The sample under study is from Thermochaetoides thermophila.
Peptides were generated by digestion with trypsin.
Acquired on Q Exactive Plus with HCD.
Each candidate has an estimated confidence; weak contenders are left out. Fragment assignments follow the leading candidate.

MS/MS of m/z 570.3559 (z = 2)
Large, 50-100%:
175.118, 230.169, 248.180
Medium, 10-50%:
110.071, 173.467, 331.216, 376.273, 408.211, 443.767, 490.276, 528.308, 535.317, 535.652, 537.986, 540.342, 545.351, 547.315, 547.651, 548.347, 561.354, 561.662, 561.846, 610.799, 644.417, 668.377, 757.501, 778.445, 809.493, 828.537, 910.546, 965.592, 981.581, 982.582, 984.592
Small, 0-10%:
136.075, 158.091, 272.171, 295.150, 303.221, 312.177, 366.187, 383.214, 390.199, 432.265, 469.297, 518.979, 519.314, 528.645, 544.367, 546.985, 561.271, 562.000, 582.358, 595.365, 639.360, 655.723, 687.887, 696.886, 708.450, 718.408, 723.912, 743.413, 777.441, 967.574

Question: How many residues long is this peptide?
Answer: 8 residues in total.

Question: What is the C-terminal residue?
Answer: Arginine, symbol R.

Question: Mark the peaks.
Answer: 110.071: H immonium, 158.091: y1-NH3, 175.118: y1, 230.169: intact tag, 295.150: y2-NH3, 303.221: a1, 312.177: y2, 331.216: b1, 366.187: y3-NH3, 383.214: y3, 432.265: b2, 545.351: b3, 561.354: precursor-H2O++, 561.846: precursor-NH3++, 595.365: y5, 644.417: b4, 708.450: y6, 757.501: b5, 809.493: y7, 828.537: b6, 965.592: b7

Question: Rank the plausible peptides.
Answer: {"(+229.16)-TTIVIAHR": "near certain"}

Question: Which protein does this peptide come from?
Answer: Mating factor A secretion protein STE6-like protein (CTHT_0025690, G0S617, Chaetomium thermophilum), residues 636 to 643.